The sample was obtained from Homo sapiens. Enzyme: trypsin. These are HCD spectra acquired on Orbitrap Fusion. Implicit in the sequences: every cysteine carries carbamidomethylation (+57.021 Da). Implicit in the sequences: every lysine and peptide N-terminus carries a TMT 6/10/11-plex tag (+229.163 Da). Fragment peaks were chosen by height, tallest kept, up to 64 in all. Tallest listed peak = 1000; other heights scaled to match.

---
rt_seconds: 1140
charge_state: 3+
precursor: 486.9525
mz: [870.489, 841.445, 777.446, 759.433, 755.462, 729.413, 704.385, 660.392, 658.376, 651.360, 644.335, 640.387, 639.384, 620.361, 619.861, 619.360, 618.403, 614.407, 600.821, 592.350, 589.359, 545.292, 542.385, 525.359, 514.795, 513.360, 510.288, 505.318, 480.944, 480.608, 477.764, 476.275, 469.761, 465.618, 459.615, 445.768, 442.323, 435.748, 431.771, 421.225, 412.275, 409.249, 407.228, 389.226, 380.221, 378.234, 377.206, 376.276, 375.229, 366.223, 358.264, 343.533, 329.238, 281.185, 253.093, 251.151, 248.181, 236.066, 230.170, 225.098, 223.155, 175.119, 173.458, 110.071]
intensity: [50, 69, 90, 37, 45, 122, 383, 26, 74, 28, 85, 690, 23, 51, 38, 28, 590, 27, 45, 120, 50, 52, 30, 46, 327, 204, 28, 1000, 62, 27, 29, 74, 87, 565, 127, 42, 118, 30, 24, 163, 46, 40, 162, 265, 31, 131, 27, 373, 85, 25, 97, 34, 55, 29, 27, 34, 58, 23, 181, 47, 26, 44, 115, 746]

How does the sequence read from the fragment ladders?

Taking the precursor at m/z 486.9525 with its charge of 3+, we get a neutral mass of 1457.836 Da.

y series from the C-terminal end, starting value H2O + H+ (19.018):
y1 376.276: +357.258 = K(+229.16)
y2 505.318: +129.042 = E
y3 618.403: +113.085 = L/I
y4 755.462: +137.059 = H
y5 870.489: +115.027 = a gap consistent with D
End of the y ladder to MH+: 588.35 = a stretch that the mass alone does not identify

b ladder, starting at 1.007 for a proton, read from the N-terminus:
b1 377.206: +376.199 = M(+15.99) with the terminal +229.16
b2 476.275: +99.069 = V
b3 589.359: +113.084 = L/I
b4 704.385: +115.026 = a gap consistent with D
b5 841.445: +137.060 = H
MH+ - H2O - last b ion: 599.39 = a stretch that the mass alone does not identify

That gives M[+15.9949]VL{115.026}HLEK; these steps do not settle the rest. Mass does not tell L from I, so L stands for either.

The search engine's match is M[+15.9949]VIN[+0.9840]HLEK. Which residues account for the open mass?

Gap 115.026 -> N[+0.9840] (115.027)
Peptide mass: 1457.832 Da (calculated).

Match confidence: very high, 99%
Fragment ions: {"110.071": "Imm-H", "223.155": "internal HL-CO", "225.098": "internal N[+0.9840]H-CO", "230.170": "intact tag", "251.151": "internal HL", "253.093": "internal N[+0.9840]H", "358.264": "y1-H2O", "376.276": "y1", "377.206": "b1", "378.234": "y4^2", "412.275": "b2-CH4SO", "421.225": "b5^2", "435.748": "y5^2", "465.618": "parent-CH4SO^3", "476.275": "b2", "477.764": "b6^2", "480.944": "parent-H2O^3", "505.318": "y2", "525.359": "b3-CH4SO", "589.359": "b3", "618.403": "y3", "640.387": "b4-CH4SO", "704.385": "b4", "755.462": "y4", "777.446": "b5-CH4SO", "841.445": "b5", "870.489": "y5"}